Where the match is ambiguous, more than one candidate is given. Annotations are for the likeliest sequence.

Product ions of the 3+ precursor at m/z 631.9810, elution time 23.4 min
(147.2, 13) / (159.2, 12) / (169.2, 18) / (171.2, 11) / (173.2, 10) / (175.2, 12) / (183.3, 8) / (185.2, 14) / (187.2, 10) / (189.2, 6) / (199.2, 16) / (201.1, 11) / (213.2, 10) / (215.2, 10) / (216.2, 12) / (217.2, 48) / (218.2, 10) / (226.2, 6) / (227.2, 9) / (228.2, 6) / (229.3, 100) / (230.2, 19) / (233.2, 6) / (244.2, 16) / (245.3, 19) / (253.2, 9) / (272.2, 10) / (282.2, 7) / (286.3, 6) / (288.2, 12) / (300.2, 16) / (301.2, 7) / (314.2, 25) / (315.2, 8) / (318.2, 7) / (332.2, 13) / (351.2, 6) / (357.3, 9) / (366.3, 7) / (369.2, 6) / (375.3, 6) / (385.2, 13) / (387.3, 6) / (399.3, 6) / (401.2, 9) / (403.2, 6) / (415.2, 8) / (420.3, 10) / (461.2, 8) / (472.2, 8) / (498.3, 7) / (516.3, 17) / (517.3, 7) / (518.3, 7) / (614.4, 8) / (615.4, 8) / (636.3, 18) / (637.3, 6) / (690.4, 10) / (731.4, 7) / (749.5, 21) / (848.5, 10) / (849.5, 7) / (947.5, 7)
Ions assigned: 147.2 -> y1 +K | 218.2 -> y2 +A | 420.3 -> y4 +TT | 636.3 -> y6 +TD | 749.5 -> y7 +L | 375.3 -> y7²⁺ | 848.5 -> y8 +V | 216.2 -> b2 +TN | 947.5 -> b9 | 403.2 -> y4-NH3 | 199.2 -> b2-NH3 | 314.2 -> b3-NH3 | 415.2 -> b4-NH3 | 637.3 -> y6 isotope | 849.5 -> y8 isotope
Best match: TNDTPTTTDVVLTDTTAK - high
PTMs: none
Chemical formula: C78H132N20O34
Precursor error: -0.2 ppm
Intensity explained: 23%
Cleavages seen: 8 of 17
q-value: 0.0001
Precursor neutral mass: 1892.921 Da

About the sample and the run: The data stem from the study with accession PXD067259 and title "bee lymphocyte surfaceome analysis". Material from Apis mellifera was analysed. Hemolymph hemocytes pelleted, washed with EDTA-DPBS or EDTA-ABC, cell-surface shaving with trypsin 1 h at 37°C, supernatant further digested 16 h, Omix tip cleanup; nano LC (uPAC column) on Orbitrap Exploris 240, 60 min DDA shotgun. Experimental condition: material: hemocytes; extract: cell-surface tryptic shaving peptides. Digestion: trypsin. Mass spectrometer Orbitrap Exploris 240, fragmentation HCD. Low-resolution MS/MS; allow 0.5 m/z on fragment masses.